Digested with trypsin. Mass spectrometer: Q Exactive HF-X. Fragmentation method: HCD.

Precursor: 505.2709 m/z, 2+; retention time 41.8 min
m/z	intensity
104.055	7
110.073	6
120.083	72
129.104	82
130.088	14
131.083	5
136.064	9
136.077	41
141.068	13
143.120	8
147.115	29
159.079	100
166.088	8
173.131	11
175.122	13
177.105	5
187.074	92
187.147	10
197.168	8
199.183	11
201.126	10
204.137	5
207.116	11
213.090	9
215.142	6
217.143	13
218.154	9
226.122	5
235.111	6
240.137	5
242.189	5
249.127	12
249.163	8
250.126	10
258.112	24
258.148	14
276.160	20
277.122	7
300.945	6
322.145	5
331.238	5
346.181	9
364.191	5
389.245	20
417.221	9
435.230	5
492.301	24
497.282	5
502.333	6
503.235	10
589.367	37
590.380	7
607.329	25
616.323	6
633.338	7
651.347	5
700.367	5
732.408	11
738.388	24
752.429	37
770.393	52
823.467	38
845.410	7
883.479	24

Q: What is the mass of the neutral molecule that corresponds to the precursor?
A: It is 1008.527 Da, since (m/z − 1.00728) × 2 gives that value.

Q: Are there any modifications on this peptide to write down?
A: No reportable modification.

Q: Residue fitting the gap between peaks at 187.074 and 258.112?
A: The match is alanine (A): gap 71.038, residue mass 71.037.

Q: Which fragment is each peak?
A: 147.115 -> y1, 276.160 -> y2, 389.245 -> y3, 502.333 -> y4, 589.367 -> y5, 752.429 -> y6, 823.467 -> y7, 187.074 -> b2, 258.112 -> b3, 129.104 -> y1-H2O, 130.088 -> y1-NH3, 258.148 -> y2-H2O, 845.410 -> b8-H2O, 159.079 -> a2, 173.131 -> int SI-CO, 201.126 -> int SI, 207.116 -> int AY-CO, 235.111 -> int AY, 322.145 -> int AYS, 346.181 -> int YSI-H2O, 364.191 -> int YSI, 435.230 -> int AYSI, 136.077 -> Imm-Y

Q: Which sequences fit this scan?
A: DAAYSIIEK
Reliability: near certain, 99%

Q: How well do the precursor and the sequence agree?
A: Taking 505.2637 as the calculated m/z, the error equals +14.3 ppm.

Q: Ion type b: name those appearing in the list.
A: b2 and b3.

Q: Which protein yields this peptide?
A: L-lactate dehydrogenase (ldhL, A0A2X0QLU9, Brochothrix thermosphacta), residues 217 to 225.

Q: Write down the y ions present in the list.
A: y1, y2, y3, y4, y5, y6 and y7.